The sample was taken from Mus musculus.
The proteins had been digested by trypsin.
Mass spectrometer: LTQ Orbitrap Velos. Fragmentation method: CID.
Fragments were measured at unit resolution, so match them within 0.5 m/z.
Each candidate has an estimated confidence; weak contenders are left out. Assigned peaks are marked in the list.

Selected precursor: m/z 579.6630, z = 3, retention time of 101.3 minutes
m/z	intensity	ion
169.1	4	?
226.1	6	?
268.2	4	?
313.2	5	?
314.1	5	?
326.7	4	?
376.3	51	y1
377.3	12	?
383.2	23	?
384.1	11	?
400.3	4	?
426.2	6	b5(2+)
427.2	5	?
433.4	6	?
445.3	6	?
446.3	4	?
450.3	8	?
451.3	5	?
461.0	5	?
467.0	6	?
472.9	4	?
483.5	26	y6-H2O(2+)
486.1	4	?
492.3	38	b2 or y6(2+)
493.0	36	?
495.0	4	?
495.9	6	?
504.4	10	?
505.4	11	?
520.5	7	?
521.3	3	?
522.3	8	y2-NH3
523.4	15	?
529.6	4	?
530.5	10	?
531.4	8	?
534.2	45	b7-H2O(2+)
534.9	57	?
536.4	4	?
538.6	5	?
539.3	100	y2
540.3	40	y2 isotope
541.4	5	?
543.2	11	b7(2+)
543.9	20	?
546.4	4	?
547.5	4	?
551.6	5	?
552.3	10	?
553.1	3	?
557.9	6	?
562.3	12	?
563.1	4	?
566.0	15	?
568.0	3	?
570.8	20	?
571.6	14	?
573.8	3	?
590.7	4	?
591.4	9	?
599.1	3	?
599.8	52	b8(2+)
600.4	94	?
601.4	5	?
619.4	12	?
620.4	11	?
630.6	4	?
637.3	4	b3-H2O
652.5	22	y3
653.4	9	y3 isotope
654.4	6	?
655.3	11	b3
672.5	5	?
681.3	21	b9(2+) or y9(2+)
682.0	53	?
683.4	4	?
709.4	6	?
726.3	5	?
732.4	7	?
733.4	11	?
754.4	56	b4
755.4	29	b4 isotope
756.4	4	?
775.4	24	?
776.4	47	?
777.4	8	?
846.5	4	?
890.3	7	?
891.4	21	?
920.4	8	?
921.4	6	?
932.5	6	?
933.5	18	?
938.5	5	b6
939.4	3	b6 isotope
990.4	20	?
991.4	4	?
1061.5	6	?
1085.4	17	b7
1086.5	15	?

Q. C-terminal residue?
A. The residue is lysine (K).

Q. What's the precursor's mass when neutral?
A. Subtract 1.00728 from the m/z and multiply the result by 3: 1735.967 Da.

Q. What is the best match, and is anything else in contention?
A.
  (tmt)-FDYVPSFLYK(tmt) [confident]